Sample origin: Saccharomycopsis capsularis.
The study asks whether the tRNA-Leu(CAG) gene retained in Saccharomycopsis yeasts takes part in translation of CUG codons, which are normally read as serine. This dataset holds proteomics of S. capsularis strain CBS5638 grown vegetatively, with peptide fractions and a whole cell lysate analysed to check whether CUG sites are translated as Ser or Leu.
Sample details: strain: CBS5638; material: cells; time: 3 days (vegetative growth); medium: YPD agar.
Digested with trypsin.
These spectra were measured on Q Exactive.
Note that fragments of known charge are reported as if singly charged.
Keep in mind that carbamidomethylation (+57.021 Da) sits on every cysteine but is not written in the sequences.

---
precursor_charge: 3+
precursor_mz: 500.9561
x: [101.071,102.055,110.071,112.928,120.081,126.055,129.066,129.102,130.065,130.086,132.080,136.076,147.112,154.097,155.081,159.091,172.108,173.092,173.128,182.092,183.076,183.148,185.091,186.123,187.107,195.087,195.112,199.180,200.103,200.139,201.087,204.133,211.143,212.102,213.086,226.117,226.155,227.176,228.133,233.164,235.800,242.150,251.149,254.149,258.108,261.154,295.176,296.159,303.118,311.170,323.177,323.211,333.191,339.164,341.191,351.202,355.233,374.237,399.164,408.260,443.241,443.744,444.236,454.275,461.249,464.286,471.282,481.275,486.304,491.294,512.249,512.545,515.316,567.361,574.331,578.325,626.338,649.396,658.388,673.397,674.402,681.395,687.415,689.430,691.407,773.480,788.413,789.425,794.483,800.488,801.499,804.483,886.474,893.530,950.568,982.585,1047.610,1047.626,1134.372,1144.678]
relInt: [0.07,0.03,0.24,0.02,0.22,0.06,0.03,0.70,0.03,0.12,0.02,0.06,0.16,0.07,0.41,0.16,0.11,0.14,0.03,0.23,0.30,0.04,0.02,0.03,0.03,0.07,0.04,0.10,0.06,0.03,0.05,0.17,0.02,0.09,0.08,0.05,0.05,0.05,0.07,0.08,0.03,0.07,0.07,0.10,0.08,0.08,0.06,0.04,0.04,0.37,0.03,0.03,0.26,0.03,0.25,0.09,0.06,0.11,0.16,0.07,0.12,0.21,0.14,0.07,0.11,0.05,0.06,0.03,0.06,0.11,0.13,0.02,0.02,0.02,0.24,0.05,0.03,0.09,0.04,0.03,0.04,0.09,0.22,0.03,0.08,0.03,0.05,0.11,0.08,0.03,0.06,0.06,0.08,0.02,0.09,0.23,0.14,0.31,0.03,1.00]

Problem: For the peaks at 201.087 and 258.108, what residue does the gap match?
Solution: The spacing comes out at 57.021. That corresponds to glycine (G), residue mass 57.021.

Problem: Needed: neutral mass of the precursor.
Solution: 1499.846 Da = 3 × (m/z − 1.00728).

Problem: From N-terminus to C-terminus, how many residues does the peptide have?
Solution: 15 amino acid residues.

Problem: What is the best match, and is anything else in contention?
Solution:
#1 EAGVPPGVINIIHGK	99%

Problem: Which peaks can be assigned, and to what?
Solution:
  102.055 a1+
  110.071 H immonium
  129.102 y1-H2O+
  130.086 y1-NH3+
  147.112 y1+
  173.092 a2+
  183.076 b2-H2O+
  186.123 y2-H2O+
  187.107 y2-NH3+
  201.087 b2+
  204.133 y2+
  228.133 internal AGV
  254.149 internal GVP
  258.108 b3+
  339.164 b4-H2O+
  341.191 y3+
  351.202 internal GVPP
  454.275 y4+
  464.286 internal PPGVI
  481.275 internal PGVIN
  567.361 y5+
  578.325 internal PPGVIN
  681.395 y6+
  794.483 y7+
  950.568 y9+
  1047.626 y10+
  1144.678 y11+

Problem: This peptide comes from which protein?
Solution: methylmalonate-semialdehyde dehydrogenase (CoA acylating) (DASC09_012000, A0AAV5QHM7, Saccharomycopsis crataegensis), residues 236 to 250.

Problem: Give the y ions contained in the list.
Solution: y1, y2, y3, y4, y5, y6, y7, y9, y10 and y11.

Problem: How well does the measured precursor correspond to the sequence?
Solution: Using the theoretical m/z of 500.9559, one obtains an error of +0.3 ppm.